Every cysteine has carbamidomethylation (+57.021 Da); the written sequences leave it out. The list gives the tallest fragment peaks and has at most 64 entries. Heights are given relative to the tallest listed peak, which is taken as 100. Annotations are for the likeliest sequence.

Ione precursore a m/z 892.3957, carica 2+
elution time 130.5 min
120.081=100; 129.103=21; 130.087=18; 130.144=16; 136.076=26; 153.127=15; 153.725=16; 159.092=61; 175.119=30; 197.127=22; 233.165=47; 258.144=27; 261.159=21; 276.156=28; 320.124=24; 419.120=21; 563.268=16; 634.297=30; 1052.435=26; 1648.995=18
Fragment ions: [(276.156, "y2"), (563.268, "y5"), (634.297, "y6"), (1052.435, "y9"), (261.159, "b2"), (129.103, "y1-H2O"), (130.087, "y1-NH3"), (258.144, "y2-H2O"), (233.165, "a2"), (320.124, "FGD internal"), (419.120, "CEE internal"), (120.081, "imm(F)"), (159.092, "imm(W)")]
Proposed peptide: IFGDWLCEEAATDEK (prob. 0.90)
PTMs: only the fixed ones
Monoisotopic mass: 1782.7771 Da
Explained intensity: 76%
Bonds covered: 5 of 14
Source protein: 1-deoxy-D-xylulose-5-phosphate synthase (dxs, B4EU31)
Residues: 324-338
Precursor neutral mass: 1782.777 Da
Residues whose order the peaks leave open: I1-F2, G3-L6, C7-E9, A11-D13, E14-K15

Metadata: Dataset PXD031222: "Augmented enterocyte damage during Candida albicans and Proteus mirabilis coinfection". The study's record names Candida albicans and Proteus mirabilis HI4320. The sample: strain: HI4320; medium: KBM cell culture medium; treatment: none (unconditioned medium); time: 5 h. Protease for the digest: trypsin. MS instrument: Q Exactive HF.